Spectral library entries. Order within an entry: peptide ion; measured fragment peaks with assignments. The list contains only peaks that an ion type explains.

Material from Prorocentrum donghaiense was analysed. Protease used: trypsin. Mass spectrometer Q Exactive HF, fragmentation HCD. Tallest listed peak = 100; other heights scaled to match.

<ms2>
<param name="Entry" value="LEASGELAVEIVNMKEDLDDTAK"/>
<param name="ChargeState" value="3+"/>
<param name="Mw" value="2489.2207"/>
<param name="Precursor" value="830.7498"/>
<masses>102.055 129.102 130.086 147.112 159.077 171.112 173.091 185.128 187.071 215.139 218.149 229.118 243.133 274.102 300.155 314.171 319.198 342.201 345.140 371.191 387.186 413.241 430.229 434.223 440.213 458.226 549.249 569.253 587.267 662.331 777.360 906.403 1034.497 1165.534 1279.579 1378.649 1491.723 1620.771 1719.837</masses>
<heights>13 15 7 14 8 6 5 5 7 100 8 6 98 12 18 16 12 4 9 5 9 5 4 9 7 12 6 4 5 6 6 9 9 7 12 14 7 10 5</heights>
<label>"imm(E)" "y1-H2O" "y1-NH3" "y1" "internal AS" "internal AV" "internal TA" "internal LA" "internal GE" "a2" "y2" "internal VE" "b2" "internal SGE" "internal GEL" "b3" "y3" "internal VEI" "internal EASG" "internal GELA" "internal SGEL" "internal ELAV" "a5" "y4" "b5-H2O" "b5" "y5" "b6-H2O" "b6" "y6" "y7" "y8" "y9" "y10" "y11" "y12" "y13" "y14" "y15"</label>
</ms2>
Confidence: confident, 99%